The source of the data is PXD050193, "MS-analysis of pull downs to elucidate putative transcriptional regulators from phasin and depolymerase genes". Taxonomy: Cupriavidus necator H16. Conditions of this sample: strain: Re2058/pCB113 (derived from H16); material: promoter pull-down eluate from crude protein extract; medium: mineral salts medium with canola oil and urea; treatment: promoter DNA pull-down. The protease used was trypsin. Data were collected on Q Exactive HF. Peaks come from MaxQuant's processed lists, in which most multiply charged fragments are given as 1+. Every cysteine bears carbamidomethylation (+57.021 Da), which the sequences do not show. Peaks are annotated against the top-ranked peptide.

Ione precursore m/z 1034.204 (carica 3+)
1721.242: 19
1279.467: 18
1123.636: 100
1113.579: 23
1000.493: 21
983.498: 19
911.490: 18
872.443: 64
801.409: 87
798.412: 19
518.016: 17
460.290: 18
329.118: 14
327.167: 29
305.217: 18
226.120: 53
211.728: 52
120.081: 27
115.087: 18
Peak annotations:
120.081: immonium F
226.120: b2-NH3
327.167: internal PQT
460.290: y4
798.412: b7
801.409: y7
872.443: y8
911.490: b8
983.498: y9-NH3
1000.493: y9
1113.579: y10
1123.636: b10
Sequences that fit:
1. KNQVDNVILVPQTFDEFLQAPDELATR (probable)
Modifications: none | Monoisotopic mass: 3099.5877 Da | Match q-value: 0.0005 | Order taken from the database: K1-V7, L9-V10, P11-F17, P21-E23, L24-R27